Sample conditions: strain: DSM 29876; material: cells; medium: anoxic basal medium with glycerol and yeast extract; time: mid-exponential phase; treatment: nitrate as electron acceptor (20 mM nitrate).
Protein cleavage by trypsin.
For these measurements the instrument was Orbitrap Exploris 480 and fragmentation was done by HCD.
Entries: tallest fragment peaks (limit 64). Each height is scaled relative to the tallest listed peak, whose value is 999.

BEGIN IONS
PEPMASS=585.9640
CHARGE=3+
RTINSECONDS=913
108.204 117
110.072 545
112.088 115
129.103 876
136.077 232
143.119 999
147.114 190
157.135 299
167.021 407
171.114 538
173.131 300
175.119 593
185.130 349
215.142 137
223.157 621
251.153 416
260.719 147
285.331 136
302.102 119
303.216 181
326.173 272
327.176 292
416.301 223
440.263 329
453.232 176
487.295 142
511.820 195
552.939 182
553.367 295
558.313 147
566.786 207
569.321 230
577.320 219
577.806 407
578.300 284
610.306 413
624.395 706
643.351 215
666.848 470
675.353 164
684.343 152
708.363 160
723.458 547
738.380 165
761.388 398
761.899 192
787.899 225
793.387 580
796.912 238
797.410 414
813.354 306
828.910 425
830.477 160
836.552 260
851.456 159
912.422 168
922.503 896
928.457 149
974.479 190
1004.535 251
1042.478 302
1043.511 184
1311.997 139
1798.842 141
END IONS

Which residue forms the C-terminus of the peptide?
Arginine, i.e. R.

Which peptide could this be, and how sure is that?
VAGDEM[+15.9949]DDAIVAHIKR 0.99

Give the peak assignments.
m/z 110.072: H immonium
m/z 112.088: R-NH3 immonium
m/z 143.119: a2
m/z 171.114: b2
m/z 175.119: y1
m/z 302.102: int GDE
m/z 303.216: y2
m/z 416.301: y3
m/z 511.820: y9++
m/z 552.939: y15+++
m/z 553.367: y4
m/z 569.321: y10++
m/z 624.395: y5
m/z 723.458: y6
m/z 761.388: y14-CH4SO++
m/z 793.387: y14++
m/z 796.912: y15-CH4SO++
m/z 797.410: y15-CH4SO++ isotope
m/z 828.910: y15++
m/z 836.552: y7